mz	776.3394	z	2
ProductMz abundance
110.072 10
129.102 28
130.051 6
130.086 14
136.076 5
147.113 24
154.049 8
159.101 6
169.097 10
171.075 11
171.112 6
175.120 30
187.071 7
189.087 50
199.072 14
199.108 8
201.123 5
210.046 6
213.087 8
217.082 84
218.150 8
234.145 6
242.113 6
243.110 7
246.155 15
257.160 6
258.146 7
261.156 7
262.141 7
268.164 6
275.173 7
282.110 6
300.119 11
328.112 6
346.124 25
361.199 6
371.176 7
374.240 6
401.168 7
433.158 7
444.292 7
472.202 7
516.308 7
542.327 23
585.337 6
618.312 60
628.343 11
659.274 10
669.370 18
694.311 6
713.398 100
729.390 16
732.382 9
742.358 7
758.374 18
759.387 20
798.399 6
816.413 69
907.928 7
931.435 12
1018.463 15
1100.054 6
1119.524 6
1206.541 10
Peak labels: 147.113 [y1 +K] | 218.150 [y2 +A] | 618.312 [y6] | 816.413 [y8 +PT] | 931.435 [y9 +D] | 1018.463 [y10 +S] | 1119.524 [y11 +T] | 1206.541 [y12 +S] | 217.082 [b2 +SE] | 346.124 [b3 +E] | 433.158 [b4 +S] | 129.102 [y1-H2O] | 130.086 [y1-NH3] | 201.123 [y2-NH3] | 798.399 [y8-H2O] | 199.072 [b2-H2O] | 328.112 [b3-H2O] | 189.087 [a2] | 171.112 [internal PT-CO] | 199.108 [internal PT] | 213.087 [internal DP] | 282.110 [internal SDP-H2O] | 300.119 [internal SDP] | 401.168 [internal TSDP] | 472.202 [internal PSSEA]
Best hit: SEESTSDPTPSSEAK
Match probability: 99%
PTMs: none; Molecular formula: C61H98N16O31; Precursor error: +3.8 ppm; From protein: Protein MAK10 homolog (natc-1, O17003); Protein positions: 257-271; Precursor neutral mass: 1550.664 Da; Stretches of unproven order: S1-E2, P8-T9, P10-E13

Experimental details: The study covers Caenorhabditis elegans and Homo sapiens. The proteins had been digested by trypsin. The peptide ions were fragmented by HCD; the mass spectrometer was Q Exactive HF.